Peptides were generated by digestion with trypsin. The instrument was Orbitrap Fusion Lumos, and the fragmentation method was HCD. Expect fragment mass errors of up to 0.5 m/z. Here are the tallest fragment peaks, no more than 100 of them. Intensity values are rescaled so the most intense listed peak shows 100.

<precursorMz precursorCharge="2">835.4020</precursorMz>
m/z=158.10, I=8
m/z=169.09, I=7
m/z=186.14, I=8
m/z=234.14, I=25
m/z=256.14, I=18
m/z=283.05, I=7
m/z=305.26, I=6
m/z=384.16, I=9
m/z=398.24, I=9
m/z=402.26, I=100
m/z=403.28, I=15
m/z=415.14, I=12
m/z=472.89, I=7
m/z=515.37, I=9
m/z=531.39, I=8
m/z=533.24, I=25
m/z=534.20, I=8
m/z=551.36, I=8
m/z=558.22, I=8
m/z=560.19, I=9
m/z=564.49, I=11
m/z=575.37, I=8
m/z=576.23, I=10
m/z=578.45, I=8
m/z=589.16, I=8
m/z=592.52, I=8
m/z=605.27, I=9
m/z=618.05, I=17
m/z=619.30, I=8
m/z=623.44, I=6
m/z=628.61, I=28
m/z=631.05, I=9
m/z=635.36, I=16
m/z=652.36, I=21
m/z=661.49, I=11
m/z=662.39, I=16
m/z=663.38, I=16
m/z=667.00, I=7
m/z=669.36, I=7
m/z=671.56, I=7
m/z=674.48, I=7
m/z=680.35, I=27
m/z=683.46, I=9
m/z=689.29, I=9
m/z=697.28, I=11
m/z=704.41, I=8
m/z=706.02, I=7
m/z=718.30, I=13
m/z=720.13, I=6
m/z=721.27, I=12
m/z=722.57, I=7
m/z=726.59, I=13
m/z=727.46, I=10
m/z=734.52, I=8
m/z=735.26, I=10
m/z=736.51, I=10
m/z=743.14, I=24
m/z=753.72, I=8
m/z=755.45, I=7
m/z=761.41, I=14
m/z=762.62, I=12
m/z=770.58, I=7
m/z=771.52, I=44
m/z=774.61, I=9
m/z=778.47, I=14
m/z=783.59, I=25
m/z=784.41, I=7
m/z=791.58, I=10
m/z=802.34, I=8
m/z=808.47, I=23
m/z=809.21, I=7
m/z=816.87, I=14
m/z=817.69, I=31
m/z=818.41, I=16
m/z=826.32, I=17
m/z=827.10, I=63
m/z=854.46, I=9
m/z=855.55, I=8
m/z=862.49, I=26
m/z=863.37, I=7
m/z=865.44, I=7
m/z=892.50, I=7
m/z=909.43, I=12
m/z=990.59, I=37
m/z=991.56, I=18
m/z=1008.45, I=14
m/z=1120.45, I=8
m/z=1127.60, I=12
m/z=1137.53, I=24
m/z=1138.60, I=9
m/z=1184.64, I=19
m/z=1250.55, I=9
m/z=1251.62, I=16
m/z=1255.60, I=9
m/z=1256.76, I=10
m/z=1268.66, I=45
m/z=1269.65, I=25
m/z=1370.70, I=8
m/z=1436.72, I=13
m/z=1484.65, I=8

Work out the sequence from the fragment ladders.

The uncharged mass of the precursor at m/z 835.4020 (2+) is 1668.789 Da.

We read the y series from the C-terminus, starting from water plus a proton (19.018):
y2 234.14: +215.12 = a gap that fits K/Q + S, or N + T (order open)
y3 305.26: +71.12 = A
y4 402.26: +97.00 = P
y5 533.24: +130.98 = M
y6 662.39: +129.15 = E
y7 761.41: +99.02 = V
y8 862.49: +101.08 = T
y9 990.59: +128.10 = K/Q
y10 1127.60: +137.01 = H
y11 1184.64: +57.04 = G
y12 1255.60: +70.96 = A
y13 1370.70: +115.10 = D
y14 1484.65: +113.95 = N
Subtracting the last y ion from MH+: 185.15 = a gap that fits A + N, or G + K/Q (order open)

The b-ion series, read from the N-terminus, with a start of 1.007 (one proton):
b2 186.14: +185.13 = a gap that fits A + N, or G + K/Q (order open)
b4 415.14: +229.00 = a gap that fits D + N, or K/Q + T (order open)
b 680.35: +265.21 = a gap that fits H + K/Q (order open)
b 808.47: +128.12 = K/Q
b 909.43: +100.96 = T
b 1008.45: +99.02 = V
b 1137.53: +129.08 = E
b 1268.66: +131.13 = M
b 1436.72: +168.06 = a gap that fits A + P (order open)
From: last b ion; to: whole peptide (MH+ - H2O); difference: 215.07 = a gap that fits K/Q + S, or N + T (order open)

So far the sequence reads [185.13]NDAGH(K/Q)TVEMPA[215.12], with masses in place of the unread parts.

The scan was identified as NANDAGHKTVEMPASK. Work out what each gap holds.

Gap 185.13 -> NA (185.080)
Gap 215.12 -> SK (215.127)
Peptide mass: 1668.789 Da (calculated).

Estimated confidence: 0.99
Fragment matches:
- y(2), 234.14
- y(3), 305.26
- y(4), 402.26
- y(5), 533.24
- y(6), 662.39
- y(7), 761.41
- y(8), 862.49
- y(9), 990.59
- y(10), 1127.60
- y(10)++, 564.49
- y(11), 1184.64
- y(12), 1255.60
- y(12)++, 628.61
- y(13), 1370.70
- y(14), 1484.65
- y(14)++, 743.14
- y(15)++, 778.47
- b(2), 186.14
- b(4), 415.14
- b(7), 680.35
- b(8), 808.47
- b(9), 909.43
- b(10), 1008.45
- b(11), 1137.53
- b(12), 1268.66
- b(14), 1436.72
- b(2)-NH3, 169.09
- b(3)-NH3, 283.05
- b(4)-NH3, 398.24
- b(9)-NH3, 892.50
- b(11)-NH3, 1120.45
- b(12)-H2O, 1250.55
- b(12)-NH3, 1251.62
- a(2), 158.10
- a(7), 652.36
- a(6) or y(5)-H2O, 515.37
- precursor-H2O++, 826.32
- y(4) isotope, 403.28
- y(5) isotope, 534.20
- y(8) isotope, 863.37
- b(11) isotope, 1138.60
- b(12) isotope, 1269.65